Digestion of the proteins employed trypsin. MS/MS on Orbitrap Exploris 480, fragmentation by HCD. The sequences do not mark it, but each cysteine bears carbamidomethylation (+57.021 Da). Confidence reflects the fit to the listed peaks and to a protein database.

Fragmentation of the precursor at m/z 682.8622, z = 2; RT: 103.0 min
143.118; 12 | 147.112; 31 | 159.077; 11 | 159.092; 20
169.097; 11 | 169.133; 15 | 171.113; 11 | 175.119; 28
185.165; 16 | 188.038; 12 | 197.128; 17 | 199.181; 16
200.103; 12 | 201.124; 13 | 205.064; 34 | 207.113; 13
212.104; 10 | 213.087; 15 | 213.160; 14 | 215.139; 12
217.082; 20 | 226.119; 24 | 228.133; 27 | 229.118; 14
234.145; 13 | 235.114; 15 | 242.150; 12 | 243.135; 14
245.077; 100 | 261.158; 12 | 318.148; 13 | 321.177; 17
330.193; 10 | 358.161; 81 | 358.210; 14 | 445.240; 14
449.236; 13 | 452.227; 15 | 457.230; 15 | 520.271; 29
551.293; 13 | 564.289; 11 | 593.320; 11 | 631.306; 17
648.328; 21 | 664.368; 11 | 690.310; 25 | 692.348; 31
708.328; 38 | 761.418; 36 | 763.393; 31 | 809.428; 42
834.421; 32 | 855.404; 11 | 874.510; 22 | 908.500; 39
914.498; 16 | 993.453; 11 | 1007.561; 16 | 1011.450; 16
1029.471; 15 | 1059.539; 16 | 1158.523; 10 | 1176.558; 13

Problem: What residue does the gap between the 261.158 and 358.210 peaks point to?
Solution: The distance between the peaks is 97.052, which fits the residue mass of proline (P), 97.053.

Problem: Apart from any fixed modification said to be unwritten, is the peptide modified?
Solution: Modifications to report: none.

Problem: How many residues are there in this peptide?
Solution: 13 residues in total.

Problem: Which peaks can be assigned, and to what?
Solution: 147.112 -> y1, 217.082 -> a2, 228.133 -> internal GVA, 245.077 -> b2, 261.158 -> y2, 358.161 -> b3, 358.210 -> y3, 445.240 -> y4, 457.230 -> b4, 564.289 -> y5-18, 809.428 -> y8, 908.500 -> y9, 1007.561 -> y10

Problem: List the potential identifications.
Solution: {"DELVVGVAHSPNK": "99%"}

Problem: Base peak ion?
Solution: The ion at m/z 245.077 is b2, corresponding to the first 2 residues (DE), charge 1+.

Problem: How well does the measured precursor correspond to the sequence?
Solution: Calc. m/z 682.8621, error +0.2 ppm.